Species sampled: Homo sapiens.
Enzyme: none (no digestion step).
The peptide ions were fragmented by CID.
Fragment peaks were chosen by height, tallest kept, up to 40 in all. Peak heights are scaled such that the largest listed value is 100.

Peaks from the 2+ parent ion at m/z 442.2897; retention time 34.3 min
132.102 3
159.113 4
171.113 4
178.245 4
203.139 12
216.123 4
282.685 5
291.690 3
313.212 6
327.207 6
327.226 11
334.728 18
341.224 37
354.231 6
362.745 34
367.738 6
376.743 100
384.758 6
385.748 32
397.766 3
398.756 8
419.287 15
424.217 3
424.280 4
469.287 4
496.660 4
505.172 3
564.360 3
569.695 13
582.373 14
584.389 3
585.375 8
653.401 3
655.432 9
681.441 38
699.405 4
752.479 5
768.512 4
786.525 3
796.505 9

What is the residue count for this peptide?
The peptide has 8 residues.

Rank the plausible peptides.
#1 PSRKLVAL: high, 99%

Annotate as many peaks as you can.
mz,ion
132.102,y1
171.113,int VA
203.139,y2
282.685,b5-H2O^2
291.690,b5^2
341.224,b6^2
367.738,b7-H2O^2
376.743,b7^2
384.758,y7-H2O^2
469.287,b4
564.360,b5-H2O
582.373,b5
681.441,b6
752.479,b7
768.512,y7-H2O
786.525,y7

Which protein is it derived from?
Proteasome assembly chaperone 2 (PSMG2, Q969U7), residues 81 to 88.

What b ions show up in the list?
b4, b5, b6 and b7.